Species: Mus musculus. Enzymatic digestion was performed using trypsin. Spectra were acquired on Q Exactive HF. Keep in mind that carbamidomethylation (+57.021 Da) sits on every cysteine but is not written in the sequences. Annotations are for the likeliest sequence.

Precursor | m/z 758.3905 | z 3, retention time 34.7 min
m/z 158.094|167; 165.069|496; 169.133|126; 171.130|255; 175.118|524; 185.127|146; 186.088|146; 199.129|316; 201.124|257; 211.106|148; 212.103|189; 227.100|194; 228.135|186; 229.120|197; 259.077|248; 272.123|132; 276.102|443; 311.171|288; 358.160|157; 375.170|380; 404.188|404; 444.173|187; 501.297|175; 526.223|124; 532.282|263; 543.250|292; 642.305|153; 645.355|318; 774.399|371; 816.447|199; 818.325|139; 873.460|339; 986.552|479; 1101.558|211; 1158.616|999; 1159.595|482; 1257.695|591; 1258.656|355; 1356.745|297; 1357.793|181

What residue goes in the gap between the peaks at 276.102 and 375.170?
Taking the difference yields 99.068, in agreement with valine (V), residue mass 99.068.

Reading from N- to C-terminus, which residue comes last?
That is arginine (R).

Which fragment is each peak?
[(158.094, "y1-NH3"), (175.118, "y1"), (186.088, "int(NA)"), (201.124, "int(EV-CO)"), (211.106, "int(EV-H2O)"), (212.103, "b2-CH4SO"), (228.135, "int(QV)"), (229.120, "int(EV)"), (259.077, "b2-NH3"), (272.123, "int(VGD)"), (276.102, "b2"), (311.171, "b3-CH4SO"), (358.160, "int(EEV)"), (375.170, "b3"), (404.188, "y4"), (444.173, "int(NAEE)"), (532.282, "y5"), (774.399, "y7"), (818.325, "b7"), (986.552, "y9"), (1158.616, "y11"), (1257.695, "y12"), (1356.745, "y13")]

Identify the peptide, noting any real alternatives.
M(+15.99)QVNAEEVVVGDLVEIKGGDR (prob. 99%)

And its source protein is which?
Sodium/potassium-transporting ATPase subunit alpha-3 (Atp1a3, Q6PIC6), residues 168 to 188.

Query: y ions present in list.
y1, y4, y5, y7, y9, y11, y12 and y13.

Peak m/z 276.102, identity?
Ion b2 is the peak at m/z 276.102: the first 2 residues (MQ), charge 1+.